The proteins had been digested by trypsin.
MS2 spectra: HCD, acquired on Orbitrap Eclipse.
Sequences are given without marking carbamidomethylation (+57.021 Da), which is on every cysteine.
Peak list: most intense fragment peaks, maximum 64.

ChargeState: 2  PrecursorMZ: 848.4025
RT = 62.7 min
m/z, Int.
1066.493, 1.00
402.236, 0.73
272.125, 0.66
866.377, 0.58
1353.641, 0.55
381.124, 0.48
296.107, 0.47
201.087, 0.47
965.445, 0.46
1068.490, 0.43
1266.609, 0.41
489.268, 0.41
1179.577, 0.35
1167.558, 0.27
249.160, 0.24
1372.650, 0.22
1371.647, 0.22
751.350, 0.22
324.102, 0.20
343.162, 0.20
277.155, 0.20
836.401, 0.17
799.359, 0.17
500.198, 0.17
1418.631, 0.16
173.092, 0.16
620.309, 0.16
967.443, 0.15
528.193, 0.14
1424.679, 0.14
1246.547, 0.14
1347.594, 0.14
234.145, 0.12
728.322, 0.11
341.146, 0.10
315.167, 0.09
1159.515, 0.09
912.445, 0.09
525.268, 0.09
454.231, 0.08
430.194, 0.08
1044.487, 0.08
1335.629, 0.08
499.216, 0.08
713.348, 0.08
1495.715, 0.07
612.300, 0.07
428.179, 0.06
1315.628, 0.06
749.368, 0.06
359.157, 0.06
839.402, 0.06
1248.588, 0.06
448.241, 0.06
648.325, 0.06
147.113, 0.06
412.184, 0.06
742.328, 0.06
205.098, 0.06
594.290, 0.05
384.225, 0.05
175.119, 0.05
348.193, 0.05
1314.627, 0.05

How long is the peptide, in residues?
The peptide is 17 residues long.

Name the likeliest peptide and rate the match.
AEAASSLTVDMMSPASK 0.99

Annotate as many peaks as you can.
147.11: y1 | 173.09: a2 | 201.09: b2 | 234.15: y2 | 272.13: b3 | 315.17: a4 | 343.16: b4 | 359.16: int(EAAS) | 384.23: y4-H2O | 402.24: y4 | 412.18: b5-H2O | 430.19: b5 | 489.27: y5 | 499.22: b6-H2O | 612.30: b7-H2O | 620.31: y6 | 713.35: b8-H2O | 751.35: y7 | 839.40: p-H2O++ | 866.38: y8 | 965.45: y9 | 1066.49: y10 | 1179.58: y11 | 1248.59: y12-H2O | 1266.61: y12 | 1335.63: y13-H2O | 1353.64: y13 | 1424.68: y14 | 1495.72: y15
Apparently also in the isolation window: CYGFVTMSTAEEATK, charge 2, m/z 847.88; its peaks: 324.10: b2 | 381.12: b3 | 448.24: y4 | 528.19: b4 | 648.33: y6 | 749.37: y7 | 836.40: y8 | 967.44: y9 | 1068.49: y10 | 1167.56: y11 | 1314.63: y12 | 1371.65: y13